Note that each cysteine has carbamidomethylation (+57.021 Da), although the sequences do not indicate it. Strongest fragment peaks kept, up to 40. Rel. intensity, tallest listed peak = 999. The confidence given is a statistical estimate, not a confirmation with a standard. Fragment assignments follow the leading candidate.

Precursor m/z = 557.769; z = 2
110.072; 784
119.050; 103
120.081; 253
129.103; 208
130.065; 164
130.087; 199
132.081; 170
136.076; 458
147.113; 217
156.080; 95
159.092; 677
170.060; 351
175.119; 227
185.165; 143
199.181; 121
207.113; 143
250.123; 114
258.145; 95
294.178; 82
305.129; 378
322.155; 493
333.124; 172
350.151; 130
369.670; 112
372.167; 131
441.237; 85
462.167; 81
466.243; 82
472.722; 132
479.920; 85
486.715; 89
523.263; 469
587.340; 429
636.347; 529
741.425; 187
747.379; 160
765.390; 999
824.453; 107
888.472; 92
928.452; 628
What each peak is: 136.076 = imm. Y, 159.092 = imm. W, 175.119 = y1, 322.155 = a2, 350.151 = b2, 466.243 = y3, 523.263 = y4, 636.347 = y5, 747.379 = y6-H2O, 765.390 = y6, 928.452 = y7
Best hit: WYELGYQR
Estimated confidence: 0.55
Could also be: WYEIGGSFR (confidence 0.45)
More than one sequence is compatible with the scan.

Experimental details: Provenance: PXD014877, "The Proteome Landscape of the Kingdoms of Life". A survey of the proteomes of about 100 taxonomically diverse organisms from all kingdoms of life (bacteria, archaea, protists, fungi, plants, animals), measured with one standardized workflow using a microstructured chromatography column. Eukaryotic digests were split into 8 high-pH reversed-phase fractions, while prokaryotes were measured as single runs. The data are used to compare proteome composition across species and to train peptide property prediction. The sample: organism: Gallus gallus; fraction: high-pH fraction 7. Proteolysis: trypsin. Instrument and fragmentation method: Q Exactive, HCD.